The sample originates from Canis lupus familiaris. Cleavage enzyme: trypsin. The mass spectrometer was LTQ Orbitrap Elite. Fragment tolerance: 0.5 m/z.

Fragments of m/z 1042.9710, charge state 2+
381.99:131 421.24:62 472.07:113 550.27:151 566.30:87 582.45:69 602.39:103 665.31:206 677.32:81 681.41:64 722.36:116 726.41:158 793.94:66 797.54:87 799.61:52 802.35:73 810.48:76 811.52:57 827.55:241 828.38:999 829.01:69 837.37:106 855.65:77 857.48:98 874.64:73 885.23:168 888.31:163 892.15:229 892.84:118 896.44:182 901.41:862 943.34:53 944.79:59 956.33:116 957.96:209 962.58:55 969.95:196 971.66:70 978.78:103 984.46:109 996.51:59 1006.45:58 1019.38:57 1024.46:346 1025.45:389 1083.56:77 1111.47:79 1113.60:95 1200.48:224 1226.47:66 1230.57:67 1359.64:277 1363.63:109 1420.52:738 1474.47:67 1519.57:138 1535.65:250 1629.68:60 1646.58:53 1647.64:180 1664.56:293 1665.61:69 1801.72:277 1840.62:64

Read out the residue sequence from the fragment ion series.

Taking the precursor at m/z 1042.9710 with its charge of 2+, we get a neutral mass of 2083.927 Da.

Stepping through the y ions from the C-terminus, beginning from water plus a proton (19.018):
y(n) 566.30: +547.28 = a gap that this step does not resolve
y(n) 726.41: +160.11 = C(+57.02)
y(n) 984.46: +258.05 = perhaps E + E
y(n) 1113.60: +129.14 = E
y(n) 1200.48: +86.88 = S
y(n) 1363.63: +163.15 = Y
y(n) 1420.52: +56.89 = G
y(n) 1535.65: +115.13 = D
y(n) 1664.56: +128.91 = E
y(n) 1801.72: +137.16 = H
From the final y ion to the full peptide (MH+): 283.21 = tentatively P + W, order unknown

Beginning at a proton (1.007), read the b ions from the N-terminus:
b(n) 421.24: +420.23 = a gap that this step does not resolve
b(n) 550.27: +129.03 = E
b(n) 665.31: +115.04 = D
b(n) 722.36: +57.05 = G
b(n) 1230.57: +508.21 = a gap that this step does not resolve
b(n) 1359.64: +129.07 = E
b(n) 1519.57: +159.93 = C(+57.02)
b(n) 1647.64: +128.07 = K/Q
From the last b ion to the whole peptide (MH+ - H2O): 419.28 = a gap that this step does not resolve

Across the two ladders, b 1230.57 to the complement of y 984.46: 129.09 = E

From these steps alone: (283.21 Da)HEDGYSEEEC[+57.0215](K/Q)(419.28 Da).

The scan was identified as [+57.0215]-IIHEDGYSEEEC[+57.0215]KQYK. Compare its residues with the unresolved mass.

283.21 = [+57.0215]-II (calculated 283.190)
419.28 = QYK (calculated 419.217)
Its calculated mass is 2083.916 Da, and the precursor gives 2083.927.

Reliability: 0.90
Assignments:
* 421.24 = b3
* 550.27 = b4
* 566.30 = y4
* 665.31 = b5
* 722.36 = b6
* 726.41 = y5
* 837.37 = y6-H2O
* 857.48 = a7
* 888.31 = b14++
* 901.41 = y14++
* 957.96 = y15++
* 969.95 = b15++
* 984.46 = y7
* 1083.56 = b9-H2O
* 1113.60 = y8
* 1200.48 = y9
* 1230.57 = b10
* 1359.64 = b11
* 1363.63 = y10
* 1420.52 = y11
* 1519.57 = b12
* 1535.65 = y12
* 1629.68 = b13-H2O
* 1646.58 = y13-H2O
* 1647.64 = b13
* 1664.56 = y13
* 1665.61 = y13 isotope
* 1801.72 = y14